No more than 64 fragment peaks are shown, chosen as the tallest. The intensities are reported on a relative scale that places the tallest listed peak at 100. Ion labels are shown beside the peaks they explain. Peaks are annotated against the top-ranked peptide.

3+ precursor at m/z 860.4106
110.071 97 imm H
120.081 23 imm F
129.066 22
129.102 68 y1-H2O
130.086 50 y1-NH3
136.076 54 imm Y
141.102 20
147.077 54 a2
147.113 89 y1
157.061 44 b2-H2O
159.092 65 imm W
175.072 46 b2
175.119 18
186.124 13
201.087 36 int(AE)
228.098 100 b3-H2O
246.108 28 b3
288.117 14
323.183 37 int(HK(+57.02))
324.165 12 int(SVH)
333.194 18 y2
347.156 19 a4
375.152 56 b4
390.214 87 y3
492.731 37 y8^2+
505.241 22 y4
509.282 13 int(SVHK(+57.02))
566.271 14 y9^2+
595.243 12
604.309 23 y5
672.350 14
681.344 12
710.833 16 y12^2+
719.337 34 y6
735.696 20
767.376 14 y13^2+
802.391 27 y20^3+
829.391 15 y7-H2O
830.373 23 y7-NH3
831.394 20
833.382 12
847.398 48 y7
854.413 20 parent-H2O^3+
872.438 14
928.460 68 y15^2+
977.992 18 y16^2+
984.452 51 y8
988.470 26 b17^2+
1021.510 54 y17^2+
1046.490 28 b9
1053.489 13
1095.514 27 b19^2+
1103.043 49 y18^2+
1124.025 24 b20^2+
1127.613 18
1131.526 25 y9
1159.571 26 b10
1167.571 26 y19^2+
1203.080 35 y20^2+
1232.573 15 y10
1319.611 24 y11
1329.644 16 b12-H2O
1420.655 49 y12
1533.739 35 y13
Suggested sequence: SSAEYSVHK(+57.02)ITSTFHQDVDGWK (weak, 50%); else SSAEYSVH(+57.02)KITSTFHQDVDGWK (very weak, 25%)
The peaks do not settle the modification site.
Observed mass: 2578.210 Da

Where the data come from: The biological material was derived from Homo sapiens. Experimental condition: material: integrin adhesion complexes from keratinocytes; time: 72 h culture; extract: DTBP-crosslinked integrin adhesion complex isolation, in-gel trypsin digestion. The peptides result from digestion with trypsin. The peptides were measured on Q Exactive HF.